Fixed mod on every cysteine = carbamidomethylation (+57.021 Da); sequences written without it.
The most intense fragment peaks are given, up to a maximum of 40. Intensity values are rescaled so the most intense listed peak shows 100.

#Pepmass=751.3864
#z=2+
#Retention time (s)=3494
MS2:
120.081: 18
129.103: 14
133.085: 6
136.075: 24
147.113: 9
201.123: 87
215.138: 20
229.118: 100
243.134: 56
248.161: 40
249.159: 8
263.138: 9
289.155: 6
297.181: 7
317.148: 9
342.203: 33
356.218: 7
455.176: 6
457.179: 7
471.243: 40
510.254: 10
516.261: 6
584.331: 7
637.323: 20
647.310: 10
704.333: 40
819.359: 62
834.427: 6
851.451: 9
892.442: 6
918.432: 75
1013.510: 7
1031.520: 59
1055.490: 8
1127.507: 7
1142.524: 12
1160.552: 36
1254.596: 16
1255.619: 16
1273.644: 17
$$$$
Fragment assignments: Imm-F = 120.08 | y1-H2O = 129.10 | y1 = 147.11 | a2 = 201.12 | int. LE-CO = 215.14 | b2 = 229.12 | int. LE = 243.13 | y2 = 248.16 | b3 = 342.20 | int. ILE = 356.22 | int. DGHF = 457.18 | b4 = 471.24 | y4 = 510.25 | y9^2 = 516.26 | b5 = 584.33 | y11^2 = 637.32 | y5 = 647.31 | y6 = 704.33 | y7 = 819.36 | y8 = 918.43 | y9-H2O = 1013.51 | y9 = 1031.52 | y10 = 1160.55 | b11 = 1254.60 | y11-H2O = 1255.62 | y11 = 1273.64
Best candidate: DILELVDGHFDTK (prob. 90%)
Modified residues: none
Chemical formula: C67H104N16O23
Theoretical neutral mass: 1500.7460 Da
Matched intensity: 87%
Backbone bonds with an ion: 10 of 12
Neutral mass: 1500.758 Da

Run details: Species sampled: Homo sapiens. Fragmentation = HCD.